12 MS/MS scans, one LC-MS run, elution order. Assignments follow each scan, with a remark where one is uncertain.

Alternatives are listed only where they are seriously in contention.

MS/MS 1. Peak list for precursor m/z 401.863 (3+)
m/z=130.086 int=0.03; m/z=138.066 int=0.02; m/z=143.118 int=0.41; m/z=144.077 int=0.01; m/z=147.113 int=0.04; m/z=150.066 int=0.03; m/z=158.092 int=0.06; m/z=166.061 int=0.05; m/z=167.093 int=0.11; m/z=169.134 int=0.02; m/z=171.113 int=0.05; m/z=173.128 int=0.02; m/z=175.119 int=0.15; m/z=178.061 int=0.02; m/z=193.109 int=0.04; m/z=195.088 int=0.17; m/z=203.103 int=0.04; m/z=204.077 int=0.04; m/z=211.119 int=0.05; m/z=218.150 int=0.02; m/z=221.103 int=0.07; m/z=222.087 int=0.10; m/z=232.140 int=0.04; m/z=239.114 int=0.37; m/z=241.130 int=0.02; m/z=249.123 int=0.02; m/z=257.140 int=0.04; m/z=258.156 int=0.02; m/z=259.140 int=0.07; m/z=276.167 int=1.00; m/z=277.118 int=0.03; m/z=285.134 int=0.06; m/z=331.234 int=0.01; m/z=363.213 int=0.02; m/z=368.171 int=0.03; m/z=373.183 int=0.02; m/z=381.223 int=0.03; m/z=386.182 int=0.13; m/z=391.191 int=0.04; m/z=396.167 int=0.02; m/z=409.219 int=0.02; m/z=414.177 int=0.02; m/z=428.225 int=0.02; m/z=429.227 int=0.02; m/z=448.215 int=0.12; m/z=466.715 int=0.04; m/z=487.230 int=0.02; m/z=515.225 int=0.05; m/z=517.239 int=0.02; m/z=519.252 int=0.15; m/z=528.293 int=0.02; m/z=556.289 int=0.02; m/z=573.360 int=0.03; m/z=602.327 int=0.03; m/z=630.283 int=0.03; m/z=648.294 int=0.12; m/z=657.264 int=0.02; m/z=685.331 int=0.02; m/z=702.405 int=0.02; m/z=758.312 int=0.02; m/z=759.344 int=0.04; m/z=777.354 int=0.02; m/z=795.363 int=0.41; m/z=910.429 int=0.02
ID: GLTHFEAGDTR
Estimated probability: 99%
Other candidates: none
PTMs: none
Residues whose order the peaks leave open: G1-L2
Fragment assignments:
143.118 → a_2
158.092 → y_1-17
171.113 → b_2
175.119 → y_1
211.119 → int TH-28
221.103 → int TH-18
239.114 → int TH
249.123 → int FE-28
257.140 → int HF-28
258.156 → y_2-18
259.140 → y_2-17
276.167 → y_2
277.118 → int FE
285.134 → int HF
368.171 → int THF-18
373.183 → y_3-18
381.223 → a_4
386.182 → int THF
391.191 → y_3
396.167 → int HFE-18
409.219 → b_4
414.177 → int HFE
448.215 → y_4
466.715 → y_8^2+
515.225 → int THFE
517.239 → y_9^2+
519.252 → y_5
528.293 → a_5
556.289 → b_5
630.283 → y_6-18
648.294 → y_6
685.331 → b_6
777.354 → y_7-18
795.363 → y_7

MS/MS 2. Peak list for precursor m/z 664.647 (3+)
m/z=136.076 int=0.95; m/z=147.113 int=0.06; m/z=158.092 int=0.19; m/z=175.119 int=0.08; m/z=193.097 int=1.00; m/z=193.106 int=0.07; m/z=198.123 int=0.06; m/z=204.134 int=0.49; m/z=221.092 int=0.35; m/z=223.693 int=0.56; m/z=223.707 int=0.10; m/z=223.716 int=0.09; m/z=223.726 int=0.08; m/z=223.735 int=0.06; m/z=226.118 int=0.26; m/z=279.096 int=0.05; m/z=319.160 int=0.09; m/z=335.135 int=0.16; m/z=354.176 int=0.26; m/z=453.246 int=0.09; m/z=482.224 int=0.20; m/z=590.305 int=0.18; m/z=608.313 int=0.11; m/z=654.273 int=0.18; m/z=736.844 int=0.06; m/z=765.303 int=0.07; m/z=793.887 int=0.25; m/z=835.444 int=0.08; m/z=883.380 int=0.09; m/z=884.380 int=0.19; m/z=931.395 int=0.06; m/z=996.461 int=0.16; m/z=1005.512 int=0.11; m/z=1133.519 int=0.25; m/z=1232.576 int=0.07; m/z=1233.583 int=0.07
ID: GYNAPQQVHLTQGDYDGK via the M+1 peak
Estimated probability: 98%
Other candidates: none
PTMs: none
Residues whose order the peaks leave open: G1-Y2, A4-V8, T11-Q12, G13-D14
Fragment assignments:
136.076 → immonium Y
147.113 → y_1
193.097 → a_2
198.123 → int PQ-28
204.134 → y_2
221.092 → b_2
226.118 → int PQ
279.096 → int DY
319.160 → y_3
335.135 → b_3
354.176 → int PQQ
453.246 → int PQQV
482.224 → y_4
590.305 → int PQQVH
654.273 → y_6
765.303 → y_7-17
883.380 → y_8
884.380 → y_8 13C
996.461 → y_9
1133.519 → y_10

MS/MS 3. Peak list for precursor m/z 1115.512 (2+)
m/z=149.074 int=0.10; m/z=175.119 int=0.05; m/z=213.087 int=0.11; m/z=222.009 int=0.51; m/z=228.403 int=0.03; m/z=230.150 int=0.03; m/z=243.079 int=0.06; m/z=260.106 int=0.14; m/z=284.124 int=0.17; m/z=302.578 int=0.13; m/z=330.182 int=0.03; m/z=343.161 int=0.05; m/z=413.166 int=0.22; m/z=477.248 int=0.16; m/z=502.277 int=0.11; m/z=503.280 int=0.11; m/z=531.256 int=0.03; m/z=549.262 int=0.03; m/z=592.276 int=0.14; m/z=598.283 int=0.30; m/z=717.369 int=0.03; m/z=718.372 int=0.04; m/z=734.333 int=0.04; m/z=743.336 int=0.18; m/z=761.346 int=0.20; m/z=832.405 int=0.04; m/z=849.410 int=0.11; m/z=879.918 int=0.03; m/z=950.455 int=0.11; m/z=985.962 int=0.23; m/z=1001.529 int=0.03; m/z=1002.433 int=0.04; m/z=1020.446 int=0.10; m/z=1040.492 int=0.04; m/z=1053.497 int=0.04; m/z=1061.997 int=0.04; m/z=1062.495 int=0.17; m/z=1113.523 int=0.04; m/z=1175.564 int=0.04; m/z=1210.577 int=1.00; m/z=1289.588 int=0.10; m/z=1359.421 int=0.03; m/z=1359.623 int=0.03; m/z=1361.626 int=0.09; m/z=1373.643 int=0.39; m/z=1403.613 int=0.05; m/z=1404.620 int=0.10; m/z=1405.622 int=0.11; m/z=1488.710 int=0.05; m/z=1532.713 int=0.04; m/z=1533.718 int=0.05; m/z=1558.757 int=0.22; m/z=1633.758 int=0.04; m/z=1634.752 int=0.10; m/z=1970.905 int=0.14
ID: not identified

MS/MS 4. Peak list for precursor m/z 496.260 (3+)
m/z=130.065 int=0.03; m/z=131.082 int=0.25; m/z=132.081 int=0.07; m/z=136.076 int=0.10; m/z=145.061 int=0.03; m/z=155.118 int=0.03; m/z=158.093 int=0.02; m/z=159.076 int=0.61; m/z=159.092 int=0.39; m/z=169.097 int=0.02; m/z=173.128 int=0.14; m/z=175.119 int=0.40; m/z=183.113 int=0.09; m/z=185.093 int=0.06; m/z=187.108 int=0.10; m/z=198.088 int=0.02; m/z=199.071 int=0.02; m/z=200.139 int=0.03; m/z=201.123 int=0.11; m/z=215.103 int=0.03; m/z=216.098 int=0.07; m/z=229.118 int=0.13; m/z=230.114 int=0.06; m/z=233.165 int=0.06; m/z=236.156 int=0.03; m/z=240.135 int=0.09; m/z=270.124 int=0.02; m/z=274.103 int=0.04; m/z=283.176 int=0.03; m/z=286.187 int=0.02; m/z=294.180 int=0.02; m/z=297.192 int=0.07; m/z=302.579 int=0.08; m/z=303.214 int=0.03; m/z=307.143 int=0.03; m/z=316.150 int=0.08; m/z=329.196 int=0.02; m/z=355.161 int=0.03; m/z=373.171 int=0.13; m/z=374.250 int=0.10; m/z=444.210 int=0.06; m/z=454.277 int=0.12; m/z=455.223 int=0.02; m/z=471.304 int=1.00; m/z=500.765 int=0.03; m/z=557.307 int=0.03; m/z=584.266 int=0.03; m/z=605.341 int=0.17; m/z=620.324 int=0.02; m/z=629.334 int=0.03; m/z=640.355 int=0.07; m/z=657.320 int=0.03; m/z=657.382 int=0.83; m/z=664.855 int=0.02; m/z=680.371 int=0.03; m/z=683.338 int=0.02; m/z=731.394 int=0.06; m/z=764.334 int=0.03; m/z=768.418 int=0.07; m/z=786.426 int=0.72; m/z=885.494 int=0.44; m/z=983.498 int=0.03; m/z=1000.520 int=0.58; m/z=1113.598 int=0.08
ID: TGAGSLDVEWPAKR
Estimated probability: 99%
Other candidates: none
PTMs: none
Residues whose order the peaks leave open: T1-G2, G4-S5
Fragment assignments:
131.082 → a_2
145.061 → int GS
158.093 → y_1-17
159.076 → b_2
159.092 → immonium W
169.097 → int PA
173.128 → int SL-28
175.119 → y_1
183.113 → int SL-18
187.108 → int DV-28
198.088 → int AGS-18
200.139 → int AK
201.123 → int SL
215.103 → int DV
216.098 → int AGS
229.118 → int LD
230.114 → b_3
236.156 → y_4^2+
286.187 → y_2-17
297.192 → int PAK
303.214 → y_2
316.150 → int SLD
329.196 → y_5^2+
373.171 → int GSLD
374.250 → y_3
454.277 → y_4-17
471.304 → y_4
500.765 → y_8^2+
557.307 → y_9^2+
584.266 → b_7-18
620.324 → y_11-18^2+
629.334 → y_11^2+
640.355 → y_5-17
657.382 → y_5
664.855 → y_12^2+
683.338 → b_8-18
768.418 → y_6-18
786.426 → y_6
885.494 → y_7
983.498 → y_8-17
1000.520 → y_8
1113.598 → y_9

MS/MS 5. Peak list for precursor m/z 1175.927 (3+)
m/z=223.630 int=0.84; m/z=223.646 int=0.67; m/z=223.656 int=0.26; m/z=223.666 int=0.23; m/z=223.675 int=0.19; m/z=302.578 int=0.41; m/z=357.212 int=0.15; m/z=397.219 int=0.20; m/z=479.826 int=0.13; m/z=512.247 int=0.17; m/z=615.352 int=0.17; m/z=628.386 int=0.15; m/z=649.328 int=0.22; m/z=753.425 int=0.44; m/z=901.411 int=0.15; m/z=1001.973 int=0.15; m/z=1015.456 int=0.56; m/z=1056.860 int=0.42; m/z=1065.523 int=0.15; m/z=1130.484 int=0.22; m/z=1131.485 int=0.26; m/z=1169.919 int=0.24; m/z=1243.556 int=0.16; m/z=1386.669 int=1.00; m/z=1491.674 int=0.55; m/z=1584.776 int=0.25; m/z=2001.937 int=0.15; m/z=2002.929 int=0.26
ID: LKDPNGKPSGMIGVKPENAVTFIDNHDTGSTQR via the M+2 peak
Estimated probability: 50%
Other candidates: LKDPNGKPSGMIGVKPEN[Deamidated]AVTFIDNHDTGSTQR via the M+1 peak, probability 40%
Either deamidation, or the instrument picked a heavier isotope.
Fragment assignments (best match):
357.212 → b_3
397.219 → int PNGK
649.328 → y_6
753.425 → b_7
901.411 → y_8
1015.456 → y_9
1065.523 → y_19^2+
1130.484 → y_10
1131.485 → y_10 13C
1243.556 → y_11
1491.674 → y_13
2001.937 → y_18
2002.929 → y_18 13C

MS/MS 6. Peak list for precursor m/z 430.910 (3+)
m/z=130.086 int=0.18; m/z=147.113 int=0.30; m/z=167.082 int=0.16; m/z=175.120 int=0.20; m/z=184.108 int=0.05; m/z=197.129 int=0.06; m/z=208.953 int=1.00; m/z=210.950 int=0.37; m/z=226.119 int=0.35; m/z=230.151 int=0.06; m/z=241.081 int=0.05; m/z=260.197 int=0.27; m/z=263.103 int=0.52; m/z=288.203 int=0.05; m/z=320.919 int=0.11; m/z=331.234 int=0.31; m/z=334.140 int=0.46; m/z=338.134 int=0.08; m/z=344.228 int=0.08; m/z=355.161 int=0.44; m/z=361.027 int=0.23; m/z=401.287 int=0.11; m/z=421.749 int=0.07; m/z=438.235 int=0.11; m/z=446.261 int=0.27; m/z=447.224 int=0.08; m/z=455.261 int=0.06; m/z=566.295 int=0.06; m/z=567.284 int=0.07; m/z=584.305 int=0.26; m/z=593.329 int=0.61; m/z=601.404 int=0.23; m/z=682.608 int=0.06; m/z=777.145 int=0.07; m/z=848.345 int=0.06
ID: KTPQEIFDALK via the M+1 peak
Estimated probability: 99%
Other candidates: none
PTMs: none
Residues whose order the peaks leave open: K1-T2, P3-Q4
Fragment assignments:
130.086 → y_1-17
147.113 → y_1
230.151 → b_2
260.197 → y_2
331.234 → y_3
334.140 → int FDA
355.161 → int PQE
438.235 → b_4-17
446.261 → y_4
447.224 → int IFDA
455.261 → b_4
566.295 → b_5-18
584.305 → b_5
593.329 → y_5

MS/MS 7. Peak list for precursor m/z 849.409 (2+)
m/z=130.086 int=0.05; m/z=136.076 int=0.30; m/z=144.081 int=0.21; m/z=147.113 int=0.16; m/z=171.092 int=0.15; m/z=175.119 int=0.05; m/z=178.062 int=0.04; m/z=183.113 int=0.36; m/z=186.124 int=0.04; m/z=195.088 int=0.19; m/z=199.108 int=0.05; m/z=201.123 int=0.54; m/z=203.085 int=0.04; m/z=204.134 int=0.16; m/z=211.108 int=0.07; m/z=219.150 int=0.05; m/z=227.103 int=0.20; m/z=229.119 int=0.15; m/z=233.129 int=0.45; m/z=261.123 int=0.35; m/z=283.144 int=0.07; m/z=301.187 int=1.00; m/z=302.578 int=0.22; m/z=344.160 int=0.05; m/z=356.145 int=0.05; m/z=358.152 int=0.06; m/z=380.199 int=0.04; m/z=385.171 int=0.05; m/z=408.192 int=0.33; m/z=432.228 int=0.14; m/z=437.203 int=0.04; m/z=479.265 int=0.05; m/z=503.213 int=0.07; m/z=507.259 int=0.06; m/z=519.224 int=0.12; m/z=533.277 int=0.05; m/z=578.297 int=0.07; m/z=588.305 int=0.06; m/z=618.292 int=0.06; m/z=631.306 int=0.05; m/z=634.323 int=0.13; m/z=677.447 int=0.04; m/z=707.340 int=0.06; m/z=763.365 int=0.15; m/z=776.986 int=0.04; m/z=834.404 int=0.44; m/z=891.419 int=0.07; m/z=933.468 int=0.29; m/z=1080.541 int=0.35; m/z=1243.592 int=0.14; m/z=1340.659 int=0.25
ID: EVQ[Deamidated]PYFVAETTMPGK
Estimated probability: 90%
Other candidates: none
PTMs: deamidation on Q3
Residues whose order the peaks leave open: E1-V2, P4-Y5
Fragment assignments:
130.086 → y_1-17
136.076 → immonium Y
147.113 → y_1
186.124 → y_2-18
199.108 → int Q[Deamidated]P-28
201.123 → a_2
204.134 → y_2
211.108 → b_2-18
227.103 → int Q[Deamidated]P
229.119 → b_2
233.129 → int PY-28
261.123 → int PY
301.187 → y_3
408.192 → int PYF
432.228 → y_4
437.203 → b_4-18
507.259 → int PYFV
533.277 → y_5
578.297 → int PYFVA
634.323 → y_6
707.340 → int PYFVAE
763.365 → y_7
834.404 → y_8
933.468 → y_9
1080.541 → y_10
1340.659 → y_12

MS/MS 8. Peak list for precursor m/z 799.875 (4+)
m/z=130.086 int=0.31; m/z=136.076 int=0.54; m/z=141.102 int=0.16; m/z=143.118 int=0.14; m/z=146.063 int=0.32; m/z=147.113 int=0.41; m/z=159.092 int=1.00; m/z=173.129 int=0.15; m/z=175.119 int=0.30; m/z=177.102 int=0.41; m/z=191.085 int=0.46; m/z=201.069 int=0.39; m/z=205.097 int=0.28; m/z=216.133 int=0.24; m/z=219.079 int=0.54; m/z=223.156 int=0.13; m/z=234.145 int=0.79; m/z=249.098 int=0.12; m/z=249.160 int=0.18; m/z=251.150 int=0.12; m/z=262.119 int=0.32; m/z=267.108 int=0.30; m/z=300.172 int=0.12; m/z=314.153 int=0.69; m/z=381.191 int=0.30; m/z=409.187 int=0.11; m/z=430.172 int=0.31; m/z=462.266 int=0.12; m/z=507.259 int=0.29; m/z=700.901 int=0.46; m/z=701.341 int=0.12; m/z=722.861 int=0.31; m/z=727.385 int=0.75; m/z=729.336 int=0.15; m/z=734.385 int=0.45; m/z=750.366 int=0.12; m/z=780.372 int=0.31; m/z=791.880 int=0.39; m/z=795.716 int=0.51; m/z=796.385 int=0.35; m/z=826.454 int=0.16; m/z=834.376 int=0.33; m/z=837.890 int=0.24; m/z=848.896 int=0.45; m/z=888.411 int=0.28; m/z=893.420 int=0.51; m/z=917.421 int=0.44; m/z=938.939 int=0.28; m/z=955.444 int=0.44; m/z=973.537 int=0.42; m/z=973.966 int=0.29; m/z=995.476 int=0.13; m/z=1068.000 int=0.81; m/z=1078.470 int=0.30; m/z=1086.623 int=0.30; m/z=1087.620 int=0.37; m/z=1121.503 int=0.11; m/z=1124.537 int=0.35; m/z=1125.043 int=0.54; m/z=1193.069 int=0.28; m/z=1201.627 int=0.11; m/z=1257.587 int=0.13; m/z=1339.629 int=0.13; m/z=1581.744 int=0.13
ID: MSLWYEHLGMLHDSFLRPESEEC[Carbamidomethyl]ISK via the M+2 peak
Estimated probability: 99%
Other candidates: none
PTMs: carbamidomethylation on C23
Residues whose order the peaks leave open: M1-S2, L3-Y5, G9-M10, S14-R17, P18-E22, C23-I24
Fragment assignments:
130.086 → y_1-17
136.076 → immonium Y
147.113 → y_1
159.092 → immonium W
191.085 → a_2
201.069 → b_2-18
216.133 → y_2-18
219.079 → b_2
223.156 → int HL-28
234.145 → y_2
249.098 → int EH-18
251.150 → int HL
267.108 → int EH
300.172 → int LW
314.153 → b_3-18
430.172 → int YEH
507.259 → y_4
795.716 → y_20^3+
848.896 → y_14^2+
917.421 → y_15^2+
973.966 → y_16^2+
1068.000 → y_18^2+
1078.470 → y_9
1124.537 → y_19^2+
1125.043 → y_19^2+ 13C
1193.069 → y_20^2+
1257.587 → y_21^2+
1581.744 → y_13

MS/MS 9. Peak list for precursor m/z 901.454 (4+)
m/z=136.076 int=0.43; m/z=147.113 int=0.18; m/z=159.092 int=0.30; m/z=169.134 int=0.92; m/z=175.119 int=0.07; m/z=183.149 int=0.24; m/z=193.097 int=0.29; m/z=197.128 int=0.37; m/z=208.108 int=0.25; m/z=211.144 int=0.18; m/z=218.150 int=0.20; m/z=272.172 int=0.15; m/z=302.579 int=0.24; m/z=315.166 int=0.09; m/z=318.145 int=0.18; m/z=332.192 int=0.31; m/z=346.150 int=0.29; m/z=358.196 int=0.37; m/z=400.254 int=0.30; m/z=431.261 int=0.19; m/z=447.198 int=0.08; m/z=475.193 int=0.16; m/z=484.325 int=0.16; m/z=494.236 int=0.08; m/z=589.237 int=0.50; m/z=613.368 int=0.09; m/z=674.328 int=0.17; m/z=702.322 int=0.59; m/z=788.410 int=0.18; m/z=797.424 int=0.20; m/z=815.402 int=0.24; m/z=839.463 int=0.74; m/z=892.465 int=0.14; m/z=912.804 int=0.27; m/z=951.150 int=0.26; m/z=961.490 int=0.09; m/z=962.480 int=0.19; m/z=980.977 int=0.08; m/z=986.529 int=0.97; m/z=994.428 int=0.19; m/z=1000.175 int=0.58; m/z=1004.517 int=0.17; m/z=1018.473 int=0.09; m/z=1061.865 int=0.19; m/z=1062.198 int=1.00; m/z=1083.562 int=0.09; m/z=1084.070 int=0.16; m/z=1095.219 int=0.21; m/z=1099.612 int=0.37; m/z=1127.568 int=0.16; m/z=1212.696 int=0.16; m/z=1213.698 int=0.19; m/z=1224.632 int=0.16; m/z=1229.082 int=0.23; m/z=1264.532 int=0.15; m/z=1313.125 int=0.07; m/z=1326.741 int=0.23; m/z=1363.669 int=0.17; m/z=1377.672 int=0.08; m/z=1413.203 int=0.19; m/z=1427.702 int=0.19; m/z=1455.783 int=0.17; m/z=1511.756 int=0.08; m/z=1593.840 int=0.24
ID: GYPVWFDANRVEPFLNENARPPAAC[Carbamidomethyl]PSIVNAK via the M+3 peak
Estimated probability: 85%
Other candidates: none
PTMs: carbamidomethylation on C25
Residues whose order the peaks leave open: G1-P3, W5-E12, P13-F14, L15-R20, P21-I28
Fragment assignments:
136.076 → immonium Y
147.113 → y_1
159.092 → immonium W
193.097 → a_2
218.150 → y_2
315.166 → y_3-17
318.145 → b_3
332.192 → y_3
431.261 → y_4
613.368 → y_6-18
961.490 → y_18^2+
1061.865 → y_28^3+
1062.198 → y_28^3+ 13C
1083.562 → y_20^2+
1084.070 → y_20^2+ 13C
1224.632 → y_12

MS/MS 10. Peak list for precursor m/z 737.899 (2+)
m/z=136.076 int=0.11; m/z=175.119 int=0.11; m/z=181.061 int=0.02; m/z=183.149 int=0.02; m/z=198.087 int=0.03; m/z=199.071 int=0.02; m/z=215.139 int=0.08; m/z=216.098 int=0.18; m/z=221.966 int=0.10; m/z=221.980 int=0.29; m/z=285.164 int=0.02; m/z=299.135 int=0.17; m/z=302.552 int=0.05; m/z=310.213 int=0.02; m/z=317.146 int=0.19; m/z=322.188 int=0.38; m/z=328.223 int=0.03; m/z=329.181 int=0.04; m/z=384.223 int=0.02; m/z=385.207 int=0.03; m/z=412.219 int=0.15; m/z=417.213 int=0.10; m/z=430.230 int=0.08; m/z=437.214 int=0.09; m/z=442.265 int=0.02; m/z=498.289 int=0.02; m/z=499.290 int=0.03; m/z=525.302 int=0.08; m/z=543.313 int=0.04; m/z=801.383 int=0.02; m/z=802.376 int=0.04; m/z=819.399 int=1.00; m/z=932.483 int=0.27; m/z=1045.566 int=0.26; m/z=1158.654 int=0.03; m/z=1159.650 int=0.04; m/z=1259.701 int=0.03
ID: unidentified

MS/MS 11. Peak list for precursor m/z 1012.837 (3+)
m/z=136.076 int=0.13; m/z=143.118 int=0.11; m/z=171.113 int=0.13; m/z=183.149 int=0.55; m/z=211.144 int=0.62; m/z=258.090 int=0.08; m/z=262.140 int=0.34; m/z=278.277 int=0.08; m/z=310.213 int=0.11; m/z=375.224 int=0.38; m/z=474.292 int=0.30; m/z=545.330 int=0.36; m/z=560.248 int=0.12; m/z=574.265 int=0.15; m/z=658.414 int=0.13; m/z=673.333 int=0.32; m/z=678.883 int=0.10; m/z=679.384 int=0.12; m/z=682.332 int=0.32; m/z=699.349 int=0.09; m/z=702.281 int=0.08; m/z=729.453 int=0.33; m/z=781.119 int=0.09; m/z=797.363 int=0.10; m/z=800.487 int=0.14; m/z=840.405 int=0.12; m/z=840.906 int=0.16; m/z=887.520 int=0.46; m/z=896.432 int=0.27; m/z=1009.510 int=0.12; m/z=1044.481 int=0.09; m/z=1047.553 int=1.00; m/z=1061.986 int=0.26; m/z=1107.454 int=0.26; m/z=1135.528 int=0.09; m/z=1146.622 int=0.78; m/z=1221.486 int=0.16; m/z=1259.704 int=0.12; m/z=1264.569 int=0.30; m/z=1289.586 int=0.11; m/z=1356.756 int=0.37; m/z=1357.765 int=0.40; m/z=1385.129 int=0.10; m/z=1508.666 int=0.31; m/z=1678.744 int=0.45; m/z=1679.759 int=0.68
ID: VASSINYGDHGSTFAGNPLVC[Carbamidomethyl]SAALAVLDK via the M+2 peak
Estimated probability: 98%
Other candidates: none
PTMs: carbamidomethylation on C21
Residues whose order the peaks leave open: V1-A2, S3-H10, G11-T13, F14-N17, D29-K30
Fragment assignments:
136.076 → immonium Y
143.118 → a_2
171.113 → b_2
183.149 → int PL-28
211.144 → int PL
262.140 → y_2
310.213 → int PLV
375.224 → y_3
474.292 → y_4
545.330 → y_5
658.414 → y_6
678.883 → y_13^2+
679.384 → y_13^2+ 13C
729.453 → y_7
800.487 → y_8
887.520 → y_9
1044.481 → b_10
1047.553 → y_10
1146.622 → y_11
1259.704 → y_12
1289.586 → b_13
1356.756 → y_13
1357.765 → y_13 13C
1678.744 → b_17
1679.759 → b_17 13C

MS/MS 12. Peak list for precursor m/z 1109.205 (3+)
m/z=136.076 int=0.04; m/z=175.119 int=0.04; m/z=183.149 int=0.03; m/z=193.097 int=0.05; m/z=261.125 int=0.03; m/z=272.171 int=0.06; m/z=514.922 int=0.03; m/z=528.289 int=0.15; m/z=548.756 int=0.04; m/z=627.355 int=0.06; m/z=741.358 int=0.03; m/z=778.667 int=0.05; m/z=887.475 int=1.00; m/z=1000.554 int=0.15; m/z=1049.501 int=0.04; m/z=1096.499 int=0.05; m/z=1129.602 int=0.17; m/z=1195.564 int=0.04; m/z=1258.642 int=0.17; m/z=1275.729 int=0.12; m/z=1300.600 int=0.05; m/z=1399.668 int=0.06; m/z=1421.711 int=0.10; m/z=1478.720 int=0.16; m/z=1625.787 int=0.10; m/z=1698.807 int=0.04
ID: GFPLSTPSHFNDVVEAFGYEELPYVGGAAPR via the M+2 peak
Estimated probability: 90%
Other candidates: none
PTMs: none
Residues whose order the peaks leave open: G1-D12, V14-A16, P23-Y24, G26-A29
Fragment assignments:
136.076 → immonium Y
175.119 → y_1
261.125 → int PY
272.171 → y_2
528.289 → y_6
627.355 → y_7
741.358 → b_14-17^2+
887.475 → y_9
1000.554 → y_10
1129.602 → y_11
1258.642 → y_12
1300.600 → b_12
1399.668 → b_13
1421.711 → y_13
1478.720 → y_14
1625.787 → y_15
1698.807 → b_16

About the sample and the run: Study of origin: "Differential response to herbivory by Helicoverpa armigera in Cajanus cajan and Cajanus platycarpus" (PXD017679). The sample analysed here came from Cajanus cajan. Recorded for this sample: material: leaf. Digestion: trypsin. Measured on Q Exactive HF.